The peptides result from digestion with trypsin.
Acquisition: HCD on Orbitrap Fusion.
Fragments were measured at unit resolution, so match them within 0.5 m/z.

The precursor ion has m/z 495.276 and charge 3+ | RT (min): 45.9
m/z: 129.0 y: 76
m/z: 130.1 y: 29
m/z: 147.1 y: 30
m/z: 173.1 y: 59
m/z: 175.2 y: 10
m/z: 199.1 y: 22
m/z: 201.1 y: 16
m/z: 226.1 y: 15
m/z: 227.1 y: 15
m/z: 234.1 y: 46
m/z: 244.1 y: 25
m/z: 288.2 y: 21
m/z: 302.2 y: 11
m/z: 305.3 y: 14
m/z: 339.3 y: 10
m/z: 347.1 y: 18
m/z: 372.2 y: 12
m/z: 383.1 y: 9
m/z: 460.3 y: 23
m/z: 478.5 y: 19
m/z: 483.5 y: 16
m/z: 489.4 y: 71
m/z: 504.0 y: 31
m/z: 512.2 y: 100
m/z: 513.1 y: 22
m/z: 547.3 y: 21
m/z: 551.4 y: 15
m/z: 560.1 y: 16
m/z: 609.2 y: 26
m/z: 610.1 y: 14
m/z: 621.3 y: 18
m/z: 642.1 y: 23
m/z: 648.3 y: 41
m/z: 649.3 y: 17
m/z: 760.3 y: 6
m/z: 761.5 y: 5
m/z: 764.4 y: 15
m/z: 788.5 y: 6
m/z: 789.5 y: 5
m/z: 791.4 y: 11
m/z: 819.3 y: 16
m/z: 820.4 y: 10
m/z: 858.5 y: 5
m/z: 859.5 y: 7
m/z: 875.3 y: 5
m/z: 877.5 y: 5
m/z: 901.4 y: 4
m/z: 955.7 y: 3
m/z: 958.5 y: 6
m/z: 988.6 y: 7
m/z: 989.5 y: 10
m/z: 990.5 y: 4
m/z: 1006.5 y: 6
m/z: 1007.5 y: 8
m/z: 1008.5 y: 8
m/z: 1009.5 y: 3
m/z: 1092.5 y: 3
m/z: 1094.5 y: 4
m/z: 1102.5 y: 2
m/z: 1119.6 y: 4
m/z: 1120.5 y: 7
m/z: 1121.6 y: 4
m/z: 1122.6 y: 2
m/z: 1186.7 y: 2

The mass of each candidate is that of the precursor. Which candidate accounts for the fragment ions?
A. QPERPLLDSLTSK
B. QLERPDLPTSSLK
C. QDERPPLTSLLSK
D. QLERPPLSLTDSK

Answer: C
Matched b and y ions stand at 3 for A, 2 for B, 13 for C and 4 for D.

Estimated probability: 0.99
Assigned peaks:
y_1-H2O 129.0
y_1 147.1
b_2-H2O 226.1
y_2 234.1
b_2 244.1
y_3 347.1
y_7-H2O^2+ 372.2
y_4 460.3
y_9^2+ 478.5
precursor-H2O^3+ 489.4
y_5 547.3
b_5-NH3 609.2
b_5-NH3 iso1 610.1
y_11^2+ 621.3
y_6 648.3
y_6 iso1 649.3
b_7-NH3 819.3
b_7-NH3 iso1 820.4
y_8 858.5
y_9 955.7
b_9-H2O 1006.5
b_9-NH3 1007.5
y_10-NH3 1094.5
b_10-H2O 1119.6
b_10-NH3 1120.5
b_10-NH3 iso1 1121.6